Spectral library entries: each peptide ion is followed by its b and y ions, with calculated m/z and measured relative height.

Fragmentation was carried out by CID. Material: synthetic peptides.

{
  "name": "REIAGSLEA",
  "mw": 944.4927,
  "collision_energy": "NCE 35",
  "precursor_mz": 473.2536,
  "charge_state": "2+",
  "peaks": [[219.098,5,"y2"],[332.182,2,"y3"],[364.208,8,"b7++"],[399.235,5,"b3"],[419.214,7,"y4"],[428.730,100,"b8++"],[527.294,1,"b5"],[547.272,3,"y6"],[614.326,5,"b6"],[727.410,23,"b7"],[856.452,3,"b8"]]
}

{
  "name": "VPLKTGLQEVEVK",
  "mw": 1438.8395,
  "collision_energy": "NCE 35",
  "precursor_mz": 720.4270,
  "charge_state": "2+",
  "peaks": [[246.181,12,"y2"],[310.213,9,"b3"],[375.224,7,"y3"],[419.263,1,"b8++"],[438.307,17,"b4"],[451.253,2,"y8++"],[474.292,12,"y4"],[483.785,3,"b9++"],[501.777,2,"y9++"],[533.319,6,"b10++"],[539.355,12,"b5"],[565.824,34,"y10++"],[596.377,5,"b6"],[597.840,14,"b11++"],[603.335,8,"y5"],[622.366,18,"y11++"],[647.374,15,"b12++"],[670.893,69,"y12++"],[709.461,10,"b7"],[731.393,6,"y6"],[837.519,8,"b8"],[844.477,9,"y7"],[901.499,55,"y8"],[966.562,16,"b9"],[1002.547,100,"y9"],[1065.630,12,"b10"],[1130.642,25,"y10"],[1194.673,33,"b11"],[1243.726,15,"y11"],[1293.741,18,"b12"]]
}

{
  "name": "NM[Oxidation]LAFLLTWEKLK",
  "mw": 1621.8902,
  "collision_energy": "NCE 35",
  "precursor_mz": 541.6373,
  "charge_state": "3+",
  "peaks": [[262.086,10,"b2"],[352.211,2,"y5++"],[375.170,3,"b3"],[388.292,1,"y3"],[402.734,6,"y6++"],[446.207,4,"b4"],[459.276,4,"y7++"],[515.818,16,"y8++"],[517.334,6,"y4"],[589.353,13,"y9++"],[593.275,1,"b5"],[624.871,55,"y10++"],[681.413,100,"y11++"],[682.358,10,"b11++"],[703.414,6,"y5"],[706.359,4,"b6"],[754.931,12,"y12++"],[804.461,6,"y6"],[819.443,2,"b7"]]
}

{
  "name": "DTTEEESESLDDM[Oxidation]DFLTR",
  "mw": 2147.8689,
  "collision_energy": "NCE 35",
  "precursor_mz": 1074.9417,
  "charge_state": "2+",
  "peaks": [[389.251,12,"y3"],[447.172,2,"b4"],[536.319,12,"y4"],[576.215,8,"b5"],[651.346,14,"y5"],[705.257,12,"b6"],[722.817,1,"y12++"],[792.289,9,"b7"],[798.381,12,"y6"],[851.859,3,"y14++"],[913.408,34,"y7"],[916.381,6,"y15++"],[921.332,23,"b8"],[966.904,12,"y16++"],[1008.364,15,"b9"],[1017.428,5,"y17++"],[1028.435,98,"y8"],[1121.448,13,"b10"],[1141.519,37,"y9"],[1228.551,100,"y10"],[1236.475,11,"b11"],[1351.502,6,"b12"],[1357.594,22,"y11"],[1444.626,42,"y12"],[1498.537,6,"b13"],[1573.669,15,"y13"],[1613.564,6,"b14"],[1702.711,10,"y14"],[1760.633,10,"b15"],[1873.717,10,"b16"],[1974.764,8,"b17"]]
}

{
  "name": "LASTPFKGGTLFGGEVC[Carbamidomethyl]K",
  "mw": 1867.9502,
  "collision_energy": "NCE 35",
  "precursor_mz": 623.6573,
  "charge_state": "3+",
  "peaks": [[185.128,4,"b2"],[272.160,2,"b3"],[307.143,2,"y2"],[325.152,1,"y6++"],[373.208,11,"b4"],[398.687,35,"y7++"],[406.212,5,"y3"],[455.229,9,"y8++"],[480.761,4,"b10++"],[505.752,1,"y9++"],[535.254,5,"y4"],[537.303,31,"b11++"],[562.774,4,"y11++"],[592.276,32,"y5"],[610.837,29,"b12++"],[617.329,2,"b6"],[639.348,9,"b13++"],[649.297,92,"y6"],[667.859,2,"b14++"],[700.356,2,"y13++"],[732.380,6,"b15++"],[745.424,2,"b7"],[748.882,61,"y14++"],[781.914,8,"b16++"],[796.366,58,"y7"],[799.406,11,"y15++"],[842.922,100,"y16++"],[861.930,22,"b17++"],[878.440,6,"y17++"],[909.450,2,"y8"],[960.515,10,"b10"],[1073.599,14,"b11"]]
}

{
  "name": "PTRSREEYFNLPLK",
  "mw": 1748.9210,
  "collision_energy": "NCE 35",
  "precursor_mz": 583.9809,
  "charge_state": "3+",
  "peaks": [[260.197,2,"y2"],[299.675,2,"b5++"],[355.209,2,"b3"],[357.250,12,"y3"],[364.196,3,"b6++"],[428.717,8,"b7++"],[470.334,3,"y4"],[510.249,5,"b8++"],[512.279,2,"y8++"],[598.342,1,"b5"],[640.805,38,"b10++"],[654.851,1,"y10++"],[697.347,93,"b11++"],[698.367,32,"y11++"],[727.385,1,"b6"],[731.445,4,"y6"],[745.873,12,"b12++"],[776.418,5,"y12++"],[802.415,100,"b13++"],[826.941,1,"y13++"],[894.508,4,"y7"],[1023.551,1,"y8"]]
}

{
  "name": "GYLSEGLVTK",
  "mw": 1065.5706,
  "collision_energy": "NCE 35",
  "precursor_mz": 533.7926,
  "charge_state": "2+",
  "peaks": [[221.092,25,"b2"],[248.160,10,"y2"],[334.176,27,"b3"],[347.229,11,"y3"],[421.208,11,"b4"],[423.750,25,"y8++"],[460.313,5,"y4"],[505.282,4,"y9++"],[517.334,30,"y5"],[550.251,8,"b5"],[607.272,3,"b6"],[646.377,20,"y6"],[720.356,8,"b7"],[733.409,100,"y7"],[819.425,14,"b8"],[846.493,56,"y8"],[920.472,7,"b9"]]
}

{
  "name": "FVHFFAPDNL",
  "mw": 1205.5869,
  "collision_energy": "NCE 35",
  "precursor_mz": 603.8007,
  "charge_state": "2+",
  "peaks": [[246.145,4,"y2"],[247.144,3,"b2"],[384.203,4,"b3"],[423.719,4,"b7++"],[458.225,56,"y4"],[480.732,2,"y8++"],[481.232,5,"b8++"],[529.262,27,"y5"],[530.267,17,"y9++"],[531.271,5,"b4"],[538.253,82,"b9++"],[676.330,2,"y6"],[678.340,23,"b5"],[749.377,100,"b6"],[823.398,2,"y7"],[846.430,3,"b7"],[960.457,4,"y8"],[961.457,23,"b8"],[1059.526,3,"y9"],[1075.500,4,"b9"]]
}

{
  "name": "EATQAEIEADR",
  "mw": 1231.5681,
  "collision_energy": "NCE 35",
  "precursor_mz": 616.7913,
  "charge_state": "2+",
  "peaks": [[175.119,2,"y1"],[201.087,2,"b2"],[290.146,13,"y2"],[302.135,3,"b3"],[361.183,34,"y3"],[430.193,11,"b4"],[466.228,17,"y8++"],[490.226,100,"y4"],[501.230,15,"b5"],[516.751,45,"y9++"],[552.270,2,"y10++"],[603.310,69,"y5"],[630.273,6,"b6"],[732.352,84,"y6"],[743.357,14,"b7"],[803.389,70,"y7"],[872.400,6,"b8"],[931.448,15,"y8"],[943.437,4,"b9"],[1032.496,9,"y9"],[1058.464,4,"b10"]]
}

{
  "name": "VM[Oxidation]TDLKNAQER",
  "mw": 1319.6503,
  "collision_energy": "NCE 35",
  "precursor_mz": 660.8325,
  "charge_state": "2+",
  "peaks": [[247.111,25,"b2"],[429.743,25,"y7++"],[463.186,25,"b4"],[503.257,38,"y4"],[537.781,50,"y9++"],[576.270,12,"b5"],[611.298,50,"y10++"],[617.300,100,"y5"],[745.395,75,"y6"],[858.479,75,"y7"],[973.506,38,"y8"],[1074.554,38,"y9"],[1146.546,12,"b10"]]
}

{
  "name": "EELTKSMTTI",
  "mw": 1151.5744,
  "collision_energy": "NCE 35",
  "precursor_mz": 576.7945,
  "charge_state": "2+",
  "peaks": [[233.150,91,"y2"],[259.092,25,"b2"],[334.197,38,"y3"],[372.177,16,"b3"],[410.199,6,"b7++"],[447.752,50,"y8++"],[460.723,6,"b8++"],[465.238,16,"y4"],[473.224,12,"b4"],[511.247,84,"b9++"],[512.273,69,"y9++"],[552.270,50,"y5"],[601.319,9,"b5"],[680.365,100,"y6"],[688.351,3,"b6"],[781.412,88,"y7"],[819.392,16,"b7"],[894.496,62,"y8"],[920.439,25,"b8"],[1021.487,16,"b9"]]
}

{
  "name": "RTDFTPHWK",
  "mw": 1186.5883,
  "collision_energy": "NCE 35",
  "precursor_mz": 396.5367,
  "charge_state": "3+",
  "peaks": [[129.582,3,"b2++"],[147.113,2,"y1"],[235.629,7,"y3++"],[260.629,3,"b4++"],[284.156,69,"y4++"],[311.153,15,"b5++"],[333.192,18,"y2"],[334.679,6,"y5++"],[373.183,85,"b3"],[408.214,34,"y6++"],[428.209,9,"b7++"],[470.251,12,"y3"],[516.251,19,"y8++"],[520.251,72,"b4"],[521.249,25,"b8++"],[567.304,100,"y4"],[621.299,23,"b5"],[668.352,3,"y5"]]
}